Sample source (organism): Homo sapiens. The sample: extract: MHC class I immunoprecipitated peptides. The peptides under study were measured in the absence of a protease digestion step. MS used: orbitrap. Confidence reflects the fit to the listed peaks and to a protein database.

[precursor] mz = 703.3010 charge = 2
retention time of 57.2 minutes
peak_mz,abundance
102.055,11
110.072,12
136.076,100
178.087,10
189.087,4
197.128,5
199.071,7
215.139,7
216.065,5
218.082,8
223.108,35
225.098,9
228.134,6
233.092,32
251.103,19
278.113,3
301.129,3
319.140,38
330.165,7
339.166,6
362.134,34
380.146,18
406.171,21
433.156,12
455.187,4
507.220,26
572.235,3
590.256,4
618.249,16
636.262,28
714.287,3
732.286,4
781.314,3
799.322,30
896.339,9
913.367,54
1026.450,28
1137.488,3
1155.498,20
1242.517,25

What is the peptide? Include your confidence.
YSELNYETSHY [very high]

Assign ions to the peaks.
{"102.055": "Imm-E", "110.072": "Imm-H", "136.076": "Imm-Y", "189.087": "internal TS", "223.108": "a(2)", "225.098": "internal SH", "228.134": "internal LN", "233.092": "b(2)-H2O", "251.103": "b(2)", "278.113": "internal NY", "301.129": "y(2)-H2O", "319.140": "y(2)", "330.165": "internal SEL", "362.134": "b(3)-H2O", "380.146": "b(3)", "406.171": "y(3)", "455.187": "internal ETSH", "507.220": "y(4)", "618.249": "y(5)-H2O", "636.262": "y(5)", "781.314": "y(6)-H2O", "799.322": "y(6)", "896.339": "y(7)-NH3", "913.367": "y(7)", "1026.450": "y(8)", "1137.488": "y(9)-H2O", "1155.498": "y(9)", "1242.517": "y(10)"}

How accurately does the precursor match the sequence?
The calculated m/z is 703.2990, so the error is +2.9 ppm.

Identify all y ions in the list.
y2, y3, y4, y5, y6, y7, y8, y9 and y10.